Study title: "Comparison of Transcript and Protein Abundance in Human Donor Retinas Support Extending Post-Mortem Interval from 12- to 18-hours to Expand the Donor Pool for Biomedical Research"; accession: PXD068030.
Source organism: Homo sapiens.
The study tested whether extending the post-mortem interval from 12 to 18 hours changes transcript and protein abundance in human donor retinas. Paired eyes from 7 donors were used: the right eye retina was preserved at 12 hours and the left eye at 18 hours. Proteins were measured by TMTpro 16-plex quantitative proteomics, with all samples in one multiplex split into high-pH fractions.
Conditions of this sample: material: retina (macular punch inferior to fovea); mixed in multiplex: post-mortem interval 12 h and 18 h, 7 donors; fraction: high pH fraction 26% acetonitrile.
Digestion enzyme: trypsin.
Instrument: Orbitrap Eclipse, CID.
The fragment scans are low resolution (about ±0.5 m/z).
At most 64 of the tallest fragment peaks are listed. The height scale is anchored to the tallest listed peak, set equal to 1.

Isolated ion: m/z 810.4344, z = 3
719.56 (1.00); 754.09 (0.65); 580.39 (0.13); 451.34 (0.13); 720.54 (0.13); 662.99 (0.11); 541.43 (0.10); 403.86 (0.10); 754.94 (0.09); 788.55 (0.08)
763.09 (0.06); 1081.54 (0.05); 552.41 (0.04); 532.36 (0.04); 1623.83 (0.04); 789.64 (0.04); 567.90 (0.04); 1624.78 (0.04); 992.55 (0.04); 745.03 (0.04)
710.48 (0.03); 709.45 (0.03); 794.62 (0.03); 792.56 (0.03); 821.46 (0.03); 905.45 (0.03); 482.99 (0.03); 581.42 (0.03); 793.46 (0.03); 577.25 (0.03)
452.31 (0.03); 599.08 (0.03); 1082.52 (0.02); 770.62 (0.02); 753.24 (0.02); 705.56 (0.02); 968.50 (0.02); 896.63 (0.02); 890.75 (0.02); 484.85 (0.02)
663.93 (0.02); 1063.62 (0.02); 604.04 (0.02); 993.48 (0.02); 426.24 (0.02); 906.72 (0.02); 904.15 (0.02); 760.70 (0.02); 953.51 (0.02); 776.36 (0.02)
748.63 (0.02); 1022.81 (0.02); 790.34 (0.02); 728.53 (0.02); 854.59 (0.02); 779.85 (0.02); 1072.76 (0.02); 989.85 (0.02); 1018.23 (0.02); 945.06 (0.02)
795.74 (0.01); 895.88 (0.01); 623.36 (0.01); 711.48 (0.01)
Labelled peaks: y1 +K(tmtpro) at 451.34; y2 +E at 580.39; y3 +E at 709.45; y4^2 +P at 403.86; y5 +V at 905.45; y6 +S at 992.55; b4 at 821.46; b5 +F at 968.50; b6 +I at 1081.54; b6^2 at 541.43; b8^2 +DQ at 662.99; b9^2 +L at 719.56; b10^2 +S at 763.09; b11 +V at 1623.83; y4-H2O at 788.55; b9-H2O^2 at 710.48; b10-H2O^2 at 754.09; a2 at 552.41; y1+i at 452.31; y2+i at 581.42; y4-H2O+i at 789.64; y6+i at 993.48; b6+i at 1082.52; b11+i at 1624.78
Top hit: (tmtpro)-DC(cam)LQFIDQLSVPEEK(tmtpro) [almost certain]
Modifications: a TMTpro tag on the N-terminus, carbamidomethylation on C2 and a TMTpro tag on K15
Chemical formula: C95[13C]14H175N21[15N]4O34S
Mass error: +0.4 ppm
Share of listed intensity explained: 74%
Bond coverage: 10 of 14
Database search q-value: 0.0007
Organism: Homo sapiens
Residues the ladder does not order: D1-Q4, D7-Q8